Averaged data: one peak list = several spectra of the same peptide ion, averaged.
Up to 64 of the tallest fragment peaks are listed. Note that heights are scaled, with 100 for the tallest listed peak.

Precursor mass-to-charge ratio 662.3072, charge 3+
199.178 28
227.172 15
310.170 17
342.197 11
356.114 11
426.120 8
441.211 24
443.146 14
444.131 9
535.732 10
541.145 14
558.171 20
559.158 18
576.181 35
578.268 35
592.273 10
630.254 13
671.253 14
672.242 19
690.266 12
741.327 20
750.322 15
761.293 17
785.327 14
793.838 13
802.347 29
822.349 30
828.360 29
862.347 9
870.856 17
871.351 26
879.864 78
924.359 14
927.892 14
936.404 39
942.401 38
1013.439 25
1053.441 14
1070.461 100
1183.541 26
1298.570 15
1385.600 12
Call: ILDGSNSDIGANSYHMYK
Certainty: confident
Other contenders: nothing close
Chemical formula: C85H129N23O30S | Monoisotopic mass: 1983.8996 Da | Intensity explained: 76% | Bonds covered: 16 of 17 | Protein's organism: Zea mays | Order not fixed by the main ion series: Y17-K18
Marked peaks: 199.178 (a2); 227.172 (b2); 310.170 (y2); 342.197 (b3); 441.211 (y3); 535.732 (y9++); 578.268 (y4); 592.273 (y10++); 741.327 (y5); 750.322 (y13++); 785.327 (b8-NH3); 793.838 (y14++); 802.347 (b8); 822.349 (y15++); 828.360 (y6); 870.856 (y16-H2O++); 871.351 (y16-NH3++); 879.864 (y16++); 927.892 (y17-NH3++); 936.404 (y17++); 942.401 (y7); 1013.439 (y8); 1053.441 (y9-NH3); 1070.461 (y9); 1183.541 (y10); 1298.570 (y11); 1385.600 (y12)

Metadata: Sample organism: Zea mays. Precursor fragmentation: CID.